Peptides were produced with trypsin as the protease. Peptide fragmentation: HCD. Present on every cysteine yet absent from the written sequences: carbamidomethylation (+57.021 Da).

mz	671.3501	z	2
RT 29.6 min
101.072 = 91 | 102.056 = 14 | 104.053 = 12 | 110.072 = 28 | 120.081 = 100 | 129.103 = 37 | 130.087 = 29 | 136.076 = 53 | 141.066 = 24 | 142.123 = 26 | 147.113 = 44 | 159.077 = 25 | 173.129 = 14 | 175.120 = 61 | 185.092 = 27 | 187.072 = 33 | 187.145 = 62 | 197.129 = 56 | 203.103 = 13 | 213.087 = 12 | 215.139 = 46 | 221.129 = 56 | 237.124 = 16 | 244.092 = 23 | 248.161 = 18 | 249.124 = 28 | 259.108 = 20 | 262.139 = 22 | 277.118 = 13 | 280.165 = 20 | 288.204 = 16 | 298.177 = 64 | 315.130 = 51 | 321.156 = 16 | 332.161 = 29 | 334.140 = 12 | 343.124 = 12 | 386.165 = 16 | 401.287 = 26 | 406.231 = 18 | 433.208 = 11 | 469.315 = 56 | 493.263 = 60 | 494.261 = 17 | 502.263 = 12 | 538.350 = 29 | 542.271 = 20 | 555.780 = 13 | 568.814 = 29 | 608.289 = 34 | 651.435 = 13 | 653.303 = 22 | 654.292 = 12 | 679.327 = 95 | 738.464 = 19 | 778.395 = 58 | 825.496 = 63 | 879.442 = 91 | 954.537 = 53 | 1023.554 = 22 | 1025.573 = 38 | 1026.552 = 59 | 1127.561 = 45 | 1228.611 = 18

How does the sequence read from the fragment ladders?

The precursor sits at m/z 671.3501 with charge 2+, so the neutral mass is 1340.686 Da.

y fragments, read from the C-terminus, starting with one water and one proton (19.018):
y1 147.113: +128.095 = K
y2 248.161: +101.048 = T
y4 406.231: +158.070 = possibly A + S, or G + T
y5 493.263: +87.032 = S
y6 608.289: +115.026 = D
y7 679.327: +71.038 = A
y8 778.395: +99.068 = V
y9 879.442: +101.047 = T
y11 1127.561: +248.119 = possibly F + T
y12 1228.611: +101.050 = T
From the last y ion to the intact peptide (MH+): 113.08 = L/I

These singly charged ions give only part of the sequence: LT[gap 248.119]TVADS[gap 158.070]TK. L stands for leucine or isoleucine, which have the same mass.

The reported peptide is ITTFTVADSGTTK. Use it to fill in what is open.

248.119: TF, 248.116 by calculation
158.070: GT, 158.069 by calculation
The whole peptide comes to 1340.682 Da, against 1340.686 measured.

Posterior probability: 99%
Ion assignments:
immonium F: 120.081
y1-H2O: 129.103
y1-NH3: 130.087
y1: 147.113
a2: 187.145
b2-H2O: 197.129
b2: 215.139
y2: 248.161
b3-H2O: 298.177
y4: 406.231
y5: 493.263
y6: 608.289
y7: 679.327
y8: 778.395
y9: 879.442
y11: 1127.561
y12: 1228.611
Likely also present: ADQAESSLHLIR, 2+, precursor 670.35. Ions: y1 175.120, b2 187.072, y2 288.204, b3 315.130, b4 386.165, y3 401.287, y4 538.350, y5 651.435, y6 738.464, y7 825.496, y8 954.537, y9 1025.573